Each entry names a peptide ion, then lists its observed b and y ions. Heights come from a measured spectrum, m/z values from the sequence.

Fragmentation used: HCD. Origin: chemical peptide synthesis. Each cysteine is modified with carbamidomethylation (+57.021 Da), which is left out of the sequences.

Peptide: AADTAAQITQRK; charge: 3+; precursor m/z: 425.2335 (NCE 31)
143.081,59 = b2
147.113,13 = y1
258.108,12 = b3
266.664,2 = y4^2
303.214,8 = y2
323.206,2 = y5^2
359.156,26 = b4
387.235,12 = y6^2
422.754,43 = y7^2
430.193,6 = b5
431.272,13 = y3
458.272,45 = y8^2
501.230,1 = b6
508.796,56 = y9^2
532.320,74 = y4
566.309,100 = y10^2
601.828,41 = y11^2
645.404,63 = y5
773.463,46 = y6
844.500,40 = y7
915.537,17 = y8
1016.585,2 = y9

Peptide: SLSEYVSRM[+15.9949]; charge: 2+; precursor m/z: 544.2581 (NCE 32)
166.053,11 = y1
201.123,69 = b2
288.155,15 = b3
322.154,6 = y2
336.163,5 = y5^2
409.186,52 = y3
417.198,4 = b4
508.255,60 = y4
671.318,80 = y5
800.361,27 = y6
887.393,100 = y7
922.463,4 = b8

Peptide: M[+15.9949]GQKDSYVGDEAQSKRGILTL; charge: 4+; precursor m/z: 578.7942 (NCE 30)
132.102,6 = y1
205.064,2 = b2
233.150,7 = y2
332.142,3 = b6^2
333.123,2 = b3
413.674,3 = b7^2
496.279,3 = y14^3
543.835,5 = y10^2
576.245,2 = b5
579.644,4 = y16^3
608.356,10 = y11^2
663.277,13 = b6
665.870,9 = y12^2
672.440,2 = y6
694.381,100 = y13^2
722.378,4 = y20^3
743.915,31 = y14^2
825.446,2 = y15^2
826.340,22 = b7
868.963,1 = y16^2
887.567,2 = y8
1015.626,1 = y9

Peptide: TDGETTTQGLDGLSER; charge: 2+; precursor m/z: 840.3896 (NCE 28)
175.119,10 = y1
217.082,23 = b2
274.103,24 = b3
304.162,7 = y2
391.194,35 = y3
403.146,29 = b4
487.749,2 = y9^2
504.194,15 = b5
504.278,5 = y4
538.273,2 = y10^2
561.299,48 = y5
588.796,1 = y11^2
605.241,7 = b6
639.320,3 = y12^2
676.326,40 = y6
706.289,4 = b7
732.352,3 = y14^2
789.410,14 = y7
834.348,5 = b8
846.432,100 = y8
891.369,2 = b9
974.490,42 = y9
1004.453,2 = b10
1075.538,57 = y10
1119.480,2 = b11
1176.585,43 = y11
1277.633,35 = y12
1406.676,2 = y13
1463.697,5 = y14

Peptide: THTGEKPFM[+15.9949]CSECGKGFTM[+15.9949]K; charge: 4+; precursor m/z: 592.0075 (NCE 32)
147.113,11 = y1
239.114,100 = b2
294.148,5 = y2
340.162,12 = b3
364.194,2 = y6^2
376.190,2 = b7^2
392.705,2 = y7^2
395.196,4 = y3
397.183,1 = b4
449.725,2 = b8^2
472.720,9 = y8^2
523.242,1 = b9^2
526.226,4 = b5
542.264,4 = y4
571.236,6 = y14^3
580.757,3 = y10^2
599.286,20 = y5
613.935,4 = y15^3
646.774,2 = b11^2
654.321,3 = b6
657.611,3 = b17^3
660.773,3 = y11^2
675.956,13 = y17^3
691.294,2 = b18^3
709.639,42 = y18^3
711.295,4 = b12^2
727.381,2 = y6
734.290,6 = y12^2
740.306,1 = b19^3
784.402,4 = y7
791.310,2 = b13^2
807.825,2 = y13^2
819.821,3 = b14^2
856.351,16 = y14^2
920.398,1 = y15^2
944.433,5 = y8

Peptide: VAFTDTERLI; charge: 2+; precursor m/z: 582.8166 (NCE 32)
132.102,2 = y1
171.113,43 = b2
245.186,2 = y2
318.181,6 = b3
401.287,10 = y3
419.229,2 = b4
424.230,1 = y7^2
497.764,4 = y8^2
530.330,10 = y4
631.377,48 = y5
746.404,77 = y6
847.452,100 = y7
920.447,3 = b8
994.520,74 = y8
1033.531,1 = b9
1065.557,32 = y9

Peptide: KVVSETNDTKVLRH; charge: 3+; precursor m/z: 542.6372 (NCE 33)
156.077,53 = y1
228.171,11 = b2
312.178,8 = y2
326.716,6 = y5^2
327.239,7 = b3
377.240,32 = y6^2
425.262,19 = y3
434.754,3 = y7^2
491.775,4 = y8^2
524.330,32 = y4
542.299,35 = y9^2
543.314,29 = b5
606.820,12 = y10^2
644.361,1 = b6
650.336,61 = y11^2
652.425,14 = y5
699.870,100 = y12^2
735.917,3 = b13^2
749.405,42 = y13^2
753.473,14 = y6
868.500,7 = y7
873.431,11 = b8
974.479,4 = b9
982.543,6 = y8
1083.591,6 = y9
1299.665,4 = y11

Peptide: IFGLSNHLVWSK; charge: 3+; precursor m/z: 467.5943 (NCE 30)
147.113,22 = y1
234.145,38 = y2
261.160,15 = b2
318.181,6 = b3
385.221,5 = y6^2
420.224,33 = y3
442.243,5 = y7^2
485.759,27 = y8^2
519.293,17 = y4
542.301,12 = y9^2
570.812,100 = y10^2
632.377,16 = y5
644.346,73 = y11^2
769.436,15 = y6
883.478,7 = y7
970.510,16 = y8

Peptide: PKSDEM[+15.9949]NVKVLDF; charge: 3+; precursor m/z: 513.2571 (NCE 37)
166.086,100 = y1
214.611,1 = b4^2
226.155,25 = b2
281.113,28 = y2
313.187,4 = b3
352.650,3 = b6^2
394.197,1 = y3
409.671,5 = b7^2
428.214,9 = b4
459.205,2 = b8^2
491.257,2 = y8^2
523.253,5 = b9^2
557.257,6 = b5
572.787,9 = b10^2
621.361,9 = y5
629.329,1 = b11^2
686.842,2 = b12^2
704.292,4 = b6
720.429,2 = y6
818.335,8 = b7
917.403,15 = b8
1045.498,2 = b9

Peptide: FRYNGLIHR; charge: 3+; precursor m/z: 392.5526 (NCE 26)
156.593,8 = y2^2
175.119,24 = y1
213.135,18 = y3^2
269.677,3 = y4^2
291.145,3 = b4^2
298.187,4 = y5^2
304.177,5 = b2
312.178,75 = y2
319.656,10 = b5^2
425.262,100 = y3
436.741,1 = y7^2
467.240,2 = b3
514.791,3 = y8^2
538.346,8 = y4
581.283,7 = b4
595.367,5 = y5
638.305,94 = b5
751.389,39 = b6
864.473,4 = b7

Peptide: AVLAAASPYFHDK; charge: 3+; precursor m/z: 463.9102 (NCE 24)
147.113,4 = y1
171.113,100 = b2
262.140,10 = y2
284.197,26 = b3
355.234,8 = b4
399.199,14 = y3
403.695,60 = y6^2
426.271,3 = b5
447.211,48 = y7^2
482.730,23 = y8^2
497.308,2 = b6
518.248,80 = y9^2
546.267,15 = y4
553.767,86 = y10^2
610.309,77 = y11^2
659.843,2 = y12^2
709.330,10 = y5
806.383,93 = y6
893.415,47 = y7
964.452,29 = y8
1035.489,31 = y9
1106.526,7 = y10

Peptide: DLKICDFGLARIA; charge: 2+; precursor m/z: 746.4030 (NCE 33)
229.118,9 = b2
357.213,18 = b3
359.240,5 = y3
430.277,10 = y4
470.297,40 = b4
511.758,2 = y9^2
543.361,5 = y5
568.300,2 = y10^2
600.383,22 = y6
630.328,6 = b5
632.348,67 = y11^2
645.337,8 = b11^2
688.890,22 = y12^2
701.879,7 = b12^2
745.355,6 = b6
747.451,51 = y7
862.478,27 = y8
892.423,3 = b7
1022.509,100 = y9
1062.529,1 = b9
1135.593,67 = y10
1263.688,5 = y11

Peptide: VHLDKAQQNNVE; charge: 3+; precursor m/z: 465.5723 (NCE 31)
148.060,99 = y1
233.126,2 = b4^2
237.135,100 = b2
247.129,8 = y2
350.219,23 = b3
396.722,7 = b7^2
460.751,11 = b8^2
465.246,28 = b4
517.773,41 = b9^2
574.794,60 = b10^2
624.328,9 = b11^2
664.378,5 = b6
792.436,6 = b7
920.495,3 = b8
1034.538,3 = b9

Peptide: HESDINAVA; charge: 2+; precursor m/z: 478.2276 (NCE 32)
189.123,16 = y2
267.109,13 = b2
291.630,10 = b5^2
348.651,9 = b6^2
354.141,5 = b3
384.170,12 = b7^2
469.168,38 = b4
582.252,32 = b5
696.295,92 = b6
767.332,100 = b7